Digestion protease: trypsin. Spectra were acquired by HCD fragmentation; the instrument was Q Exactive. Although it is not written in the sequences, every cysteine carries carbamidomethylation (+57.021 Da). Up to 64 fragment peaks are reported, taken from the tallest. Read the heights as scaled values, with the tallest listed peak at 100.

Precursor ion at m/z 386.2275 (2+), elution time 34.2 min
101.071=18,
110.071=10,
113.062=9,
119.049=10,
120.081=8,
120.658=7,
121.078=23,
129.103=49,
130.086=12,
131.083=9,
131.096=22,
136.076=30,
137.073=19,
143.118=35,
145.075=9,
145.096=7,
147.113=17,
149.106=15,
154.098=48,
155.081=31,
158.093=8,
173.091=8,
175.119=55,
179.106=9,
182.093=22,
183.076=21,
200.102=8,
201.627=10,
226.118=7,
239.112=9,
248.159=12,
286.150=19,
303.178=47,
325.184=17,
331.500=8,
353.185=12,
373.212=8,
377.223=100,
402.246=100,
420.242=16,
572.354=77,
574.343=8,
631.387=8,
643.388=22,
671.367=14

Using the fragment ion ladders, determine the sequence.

The precursor, m/z 386.2275 with charge state 2+, has neutral mass 770.440 Da.

y series, C-terminal end first, starting from the mass of water plus a proton (19.018):
y1 175.119: +156.101 = R
y2 303.178: +128.059 = Q
y3 402.246: +99.068 = V
y5 572.354: +170.108 = a gap that fits A + V, or G + L/I (order open)
y6 643.388: +71.034 = A
Mass difference, last y ion to MH+: 128.06 = Q

These steps get as far as QA(170.108 Da)VQR, leaving the gaps open.

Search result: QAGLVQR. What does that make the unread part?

Gap 170.108 -> GL (170.106)
Total: 770.440 Da calculated, 770.440 Da from the precursor.

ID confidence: almost certain
Annotated peaks: a1 101.071, y1-NH3 158.093, y1 175.119, b2-H2O 182.093, b2-NH3 183.076, b2 200.102, b3-H2O 239.112, y2-NH3 286.150, y2 303.178, b4-NH3 353.185, precursor-H2O^2+ 377.223, y3 402.246, y5 572.354, y6 643.388